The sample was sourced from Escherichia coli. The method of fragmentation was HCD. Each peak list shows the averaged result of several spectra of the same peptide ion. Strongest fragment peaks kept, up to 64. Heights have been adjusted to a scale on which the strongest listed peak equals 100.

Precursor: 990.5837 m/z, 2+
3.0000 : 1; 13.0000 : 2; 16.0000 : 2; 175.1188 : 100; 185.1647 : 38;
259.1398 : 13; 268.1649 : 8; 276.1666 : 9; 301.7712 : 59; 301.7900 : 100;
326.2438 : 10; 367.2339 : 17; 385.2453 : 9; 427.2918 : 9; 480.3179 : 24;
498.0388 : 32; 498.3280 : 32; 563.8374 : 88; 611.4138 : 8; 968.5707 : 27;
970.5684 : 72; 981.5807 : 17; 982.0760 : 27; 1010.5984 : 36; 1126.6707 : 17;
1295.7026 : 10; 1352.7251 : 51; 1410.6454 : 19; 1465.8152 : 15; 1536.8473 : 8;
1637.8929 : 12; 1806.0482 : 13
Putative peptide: LVITALGADRPGIVNTITR
Estimated probability: 0.90
Alternatives: n/a
Mods: none
Molecular formula: C87H154N26O26
Theoretical neutral mass: 1979.1528 Da
Explained intensity: 73%
Backbone bonds with an ion: 8 of 18
Protein match: Glycine cleavage system transcriptional repressor (gcvR, P0A9I3)
Location: 9-27
Organism: Escherichia coli
Order not shown by the fragments: L1-I3, G7-D9, P11-I17
Explained peaks: 175.1188 y1; 185.1647 a2; 259.1398 y2-NH3; 268.1649 internal PGI; 276.1666 y2; 326.2438 b3; 367.2339 internal PGIV; 385.2453 internal VITA; 427.2918 b4; 480.3179 b5-H2O; 498.3280 b5; 563.8374 y10++; 611.4138 b6; 970.5684 y9; 981.5807 precursor-H2O++; 982.0760 precursor-NH3++; 1010.5984 b10; 1126.6707 y10; 1295.7026 y12-NH3; 1352.7251 y13-NH3; 1465.8152 y14-NH3; 1536.8473 y15-NH3; 1637.8929 y16-NH3; 1806.0482 b18